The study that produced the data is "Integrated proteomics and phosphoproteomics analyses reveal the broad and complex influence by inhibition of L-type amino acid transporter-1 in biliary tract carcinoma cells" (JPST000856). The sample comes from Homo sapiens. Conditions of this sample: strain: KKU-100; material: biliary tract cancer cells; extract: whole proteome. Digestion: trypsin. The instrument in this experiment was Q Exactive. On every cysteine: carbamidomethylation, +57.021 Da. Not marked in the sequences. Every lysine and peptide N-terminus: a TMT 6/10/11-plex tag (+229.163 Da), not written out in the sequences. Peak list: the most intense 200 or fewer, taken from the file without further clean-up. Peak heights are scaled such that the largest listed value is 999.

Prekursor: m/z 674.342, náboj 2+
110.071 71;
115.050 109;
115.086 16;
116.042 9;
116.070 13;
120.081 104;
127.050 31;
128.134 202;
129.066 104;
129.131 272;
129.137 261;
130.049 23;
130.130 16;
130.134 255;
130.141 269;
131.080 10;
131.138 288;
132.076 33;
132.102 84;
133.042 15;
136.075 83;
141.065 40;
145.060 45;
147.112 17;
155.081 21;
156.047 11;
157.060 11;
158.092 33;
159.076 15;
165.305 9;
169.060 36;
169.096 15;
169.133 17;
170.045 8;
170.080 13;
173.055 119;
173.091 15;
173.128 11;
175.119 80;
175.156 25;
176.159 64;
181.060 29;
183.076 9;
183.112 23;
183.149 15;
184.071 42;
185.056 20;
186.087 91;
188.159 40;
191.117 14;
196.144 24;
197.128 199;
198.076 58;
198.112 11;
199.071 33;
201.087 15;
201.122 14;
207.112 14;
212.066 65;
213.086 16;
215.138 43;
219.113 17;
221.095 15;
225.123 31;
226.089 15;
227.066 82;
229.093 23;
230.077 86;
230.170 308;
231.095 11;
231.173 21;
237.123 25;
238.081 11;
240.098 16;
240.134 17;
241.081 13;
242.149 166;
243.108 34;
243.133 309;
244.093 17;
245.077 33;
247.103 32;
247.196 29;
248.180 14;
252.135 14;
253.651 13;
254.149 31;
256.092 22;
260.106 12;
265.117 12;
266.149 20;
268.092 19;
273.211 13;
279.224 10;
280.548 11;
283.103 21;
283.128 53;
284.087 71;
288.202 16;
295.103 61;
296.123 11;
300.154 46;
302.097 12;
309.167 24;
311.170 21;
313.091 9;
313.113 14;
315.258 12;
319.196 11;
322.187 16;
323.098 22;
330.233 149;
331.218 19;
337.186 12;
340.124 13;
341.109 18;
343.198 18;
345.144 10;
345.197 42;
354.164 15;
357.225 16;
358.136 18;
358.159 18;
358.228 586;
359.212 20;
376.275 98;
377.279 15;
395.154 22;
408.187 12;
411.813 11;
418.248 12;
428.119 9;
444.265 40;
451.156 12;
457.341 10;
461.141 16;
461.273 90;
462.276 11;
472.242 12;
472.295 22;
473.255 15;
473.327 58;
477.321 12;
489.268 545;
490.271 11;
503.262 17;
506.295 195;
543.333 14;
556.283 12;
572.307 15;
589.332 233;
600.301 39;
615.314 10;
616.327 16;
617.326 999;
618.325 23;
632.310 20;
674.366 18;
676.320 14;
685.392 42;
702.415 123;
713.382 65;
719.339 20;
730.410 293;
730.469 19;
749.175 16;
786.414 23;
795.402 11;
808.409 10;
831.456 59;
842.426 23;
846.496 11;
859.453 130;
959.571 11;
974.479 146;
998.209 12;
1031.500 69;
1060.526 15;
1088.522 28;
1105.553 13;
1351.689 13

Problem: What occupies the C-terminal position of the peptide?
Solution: Leucine or isoleucine, written L/I.

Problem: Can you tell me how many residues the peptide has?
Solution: 10 residues in total.

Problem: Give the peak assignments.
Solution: {"132.102": "y1 +L", "358.228": "b1 +Q", "489.268": "b2 +M", "617.326": "b3 +Q", "730.410": "b4 +L", "859.453": "b5 +E", "974.479": "b6 +D", "1031.500": "b7 +G", "1088.522": "b8 +G", "242.149": "y2-H2O", "243.133": "y2-NH3", "300.154": "y3-NH3", "472.242": "b2-NH3", "600.301": "b3-NH3", "713.382": "b4-NH3", "842.426": "b5-NH3", "330.233": "a1", "461.273": "a2", "589.332": "a3", "702.415": "a4", "831.456": "a5", "1060.526": "a8", "115.050": "internal GG", "145.060": "internal DG-CO", "158.092": "internal GQ-CO", "173.055": "internal DG", "186.087": "internal GQ", "227.066": "internal ED-H2O", "230.077": "internal DGG", "243.108": "internal GGQ", "245.077": "internal ED", "260.106": "internal MQ", "284.087": "internal EDG-H2O", "302.097": "internal EDG", "358.136": "internal DGGQ", "358.159": "internal LED", "230.170": "cleaved tag", "128.134": "tag reporter", "129.131": "tag reporter", "129.137": "tag reporter", "130.130": "tag reporter", "130.134": "tag reporter", "130.141": "tag reporter", "131.138": "tag reporter", "231.173": "cleaved tag iso1", "462.276": "a2 iso1", "490.271": "b2 iso1", "618.325": "b3 iso1"}

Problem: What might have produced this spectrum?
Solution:
1. QMQLEDGGQL - confident